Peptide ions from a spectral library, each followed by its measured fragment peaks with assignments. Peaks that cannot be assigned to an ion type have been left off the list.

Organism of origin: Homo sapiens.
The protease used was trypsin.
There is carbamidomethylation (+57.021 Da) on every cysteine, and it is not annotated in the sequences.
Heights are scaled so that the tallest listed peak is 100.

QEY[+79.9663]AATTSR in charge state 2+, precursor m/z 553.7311
<peak mz="363.199" i="13"/> "y3"
<peak mz="447.217" i="10"/> "y4-NH3"
<peak mz="464.247" i="65"/> "y4"
<peak mz="480.690" i="9"/> "y8-H2O 2+"
<peak mz="484.112" i="36"/> "b3-NH3"
<peak mz="489.700" i="10"/> "y8 2+"
<peak mz="501.136" i="11"/> "b3"
<peak mz="504.745" i="14"/> "prec-H3PO4 2+"
<peak mz="535.282" i="77"/> "y5"
<peak mz="544.723" i="100"/> "prec-H2O 2+"
<peak mz="606.322" i="82"/> "y6"
<peak mz="849.352" i="26"/> "y7"
<peak mz="978.393" i="22"/> "y8"
Match probability: 99%

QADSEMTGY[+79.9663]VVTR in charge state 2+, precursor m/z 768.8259
<peak mz="276.168" i="1"/> "y2"
<peak mz="375.233" i="3"/> "y3"
<peak mz="384.157" i="1"/> "b4-H2O"
<peak mz="402.166" i="1"/> "b4"
<peak mz="474.301" i="7"/> "y4"
<peak mz="513.193" i="5"/> "b5-H2O"
<peak mz="514.179" i="9"/> "b5-NH3"
<peak mz="531.205" i="7"/> "b5"
<peak mz="533.145" i="1"/> "int. MTGY[+79.9663]"
<peak mz="644.237" i="2"/> "b6-H2O"
<peak mz="662.242" i="6"/> "b6"
<peak mz="669.275" i="2"/> "y11 2+"
<peak mz="669.776" i="2"/> "y11 2+ M+1"
<peak mz="717.328" i="3"/> "y5"
<peak mz="719.829" i="1"/> "prec-H3PO4 2+"
<peak mz="745.281" i="4"/> "b7-H2O"
<peak mz="746.263" i="6"/> "b7-NH3"
<peak mz="763.294" i="2"/> "b7"
<peak mz="774.354" i="25"/> "y6"
<peak mz="820.309" i="1"/> "b8"
<peak mz="875.404" i="38"/> "y7"
<peak mz="1006.443" i="19"/> "y8"
<peak mz="1046.336" i="1"/> "b9-NH3"
<peak mz="1117.466" i="2"/> "y9-H2O"
<peak mz="1135.490" i="7"/> "y9"
<peak mz="1222.516" i="7"/> "y10"
<peak mz="1244.459" i="1"/> "b11-NH3"
<peak mz="1337.540" i="8"/> "y11"
<peak mz="1408.574" i="4"/> "y12"
<peak mz="1536.640" i="100"/> "prec"
Match probability: 99%

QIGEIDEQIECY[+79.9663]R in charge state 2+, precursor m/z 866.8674
<peak mz="373.134" i="3"/> "int. DEQ"
<peak mz="411.182" i="3"/> "b4-NH3"
<peak mz="578.180" i="5"/> "y3"
<peak mz="639.305" i="3"/> "b6-NH3"
<peak mz="689.203" i="2"/> "y4-H2O"
<peak mz="707.226" i="13"/> "y4"
<peak mz="737.290" i="9"/> "y11-H2O 2+"
<peak mz="746.298" i="3"/> "y11 2+"
<peak mz="768.332" i="3"/> "b7-NH3"
<peak mz="817.885" i="3"/> "prec-H3PO4 2+"
<peak mz="820.306" i="5"/> "y5"
<peak mz="931.330" i="5"/> "y6-NH3"
<peak mz="1026.500" i="2"/> "b9"
<peak mz="1077.422" i="2"/> "y7"
<peak mz="1138.531" i="3"/> "b10-NH3"
<peak mz="1192.427" i="8"/> "y8"
<peak mz="1305.514" i="7"/> "y9"
<peak mz="1732.723" i="100"/> "prec"
Match probability: 99%